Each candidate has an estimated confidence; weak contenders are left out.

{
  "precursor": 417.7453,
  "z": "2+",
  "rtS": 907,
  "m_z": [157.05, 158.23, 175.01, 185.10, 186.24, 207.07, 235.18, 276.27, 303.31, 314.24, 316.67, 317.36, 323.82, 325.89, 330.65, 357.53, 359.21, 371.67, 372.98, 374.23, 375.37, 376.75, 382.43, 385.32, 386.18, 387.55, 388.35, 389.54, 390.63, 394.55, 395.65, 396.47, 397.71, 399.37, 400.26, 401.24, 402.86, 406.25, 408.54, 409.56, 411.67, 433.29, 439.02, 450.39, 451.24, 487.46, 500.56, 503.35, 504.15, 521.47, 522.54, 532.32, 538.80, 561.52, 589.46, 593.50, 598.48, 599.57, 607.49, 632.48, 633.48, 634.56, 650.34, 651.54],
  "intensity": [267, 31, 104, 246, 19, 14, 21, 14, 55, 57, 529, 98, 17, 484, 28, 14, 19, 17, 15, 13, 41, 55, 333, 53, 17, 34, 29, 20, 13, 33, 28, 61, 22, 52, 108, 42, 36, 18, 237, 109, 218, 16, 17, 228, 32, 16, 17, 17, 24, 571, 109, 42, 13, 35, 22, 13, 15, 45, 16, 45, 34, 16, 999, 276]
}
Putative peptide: ALEAFKR, 0.99
Chemical formula: C38H63N11O10
Calculated monoisotopic mass: 833.4759 Da
Precursor error: +0.1 ppm
Matched intensity: 56%
Cleavages seen: 5 of 6
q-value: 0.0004
Measured neutral mass: 833.476 Da
Fragment ions:
303.31 y2
450.39 y3
521.47 y4
650.34 y5
325.89 y5++
382.43 y6++
185.10 b2
314.24 b3
385.32 b4
532.32 b5
157.05 a2 or y1-H2O
386.18 b4 M+1
451.24 y3 M+1
522.54 y4 M+1

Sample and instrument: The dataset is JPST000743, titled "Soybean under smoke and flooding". Conditions of this sample: organism: Glycine max. The sample was digested using trypsin. Recorded on LTQ Orbitrap. Expect fragment mass errors of up to 0.5 m/z.